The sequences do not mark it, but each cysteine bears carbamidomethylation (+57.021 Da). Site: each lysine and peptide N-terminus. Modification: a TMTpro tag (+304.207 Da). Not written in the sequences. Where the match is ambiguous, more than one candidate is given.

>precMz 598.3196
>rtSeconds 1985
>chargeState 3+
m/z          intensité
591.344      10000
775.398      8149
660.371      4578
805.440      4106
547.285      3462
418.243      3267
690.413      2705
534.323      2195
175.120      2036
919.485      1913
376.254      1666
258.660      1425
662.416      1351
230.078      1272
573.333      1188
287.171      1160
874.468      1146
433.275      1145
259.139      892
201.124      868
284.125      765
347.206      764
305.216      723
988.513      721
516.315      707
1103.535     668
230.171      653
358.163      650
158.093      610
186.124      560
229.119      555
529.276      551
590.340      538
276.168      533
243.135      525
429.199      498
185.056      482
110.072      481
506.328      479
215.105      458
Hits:
#1 AGTGVDNVDLEAATR - near certain, 99%
Mods: only the fixed ones | Monoisotopic mass: 1791.9287 Da | From protein: D-3-phosphoglycerate dehydrogenase (Phgdh, Q61753) | Organism: Mus musculus | Precursor neutral mass: 1791.937 Da | Order not fixed by the main ion series: none
Annotation: 175.120: y1 | 276.168: y2 | 347.206: y3 | 418.243: y4 | 547.285: y5 | 660.371: y6 | 775.398: y7 | 874.468: y8 | 988.513: y9 | 1103.535: y10 | 376.254: b1 | 433.275: b2 | 534.323: b3 | 591.344: b4 | 690.413: b5 | 805.440: b6 | 919.485: b7 | 158.093: y1-NH3 | 259.139: y2-NH3 | 529.276: y5-H2O | 516.315: b3-H2O | 573.333: b4-H2O | 506.328: a3 | 662.416: a5 | 201.124: internal-DL-CO | 215.105: internal-VD | 229.119: internal-DL | 230.078: internal-DN | 243.135: internal-LE | 358.163: internal-DLE | 429.199: internal-DLEA | 305.216: cleaved tag

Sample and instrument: Biological source: Mus musculus. Sample details: material: medial prefrontal cortex. Enzymatic digestion was performed using trypsin. MS/MS acquired on Orbitrap Fusion Lumos.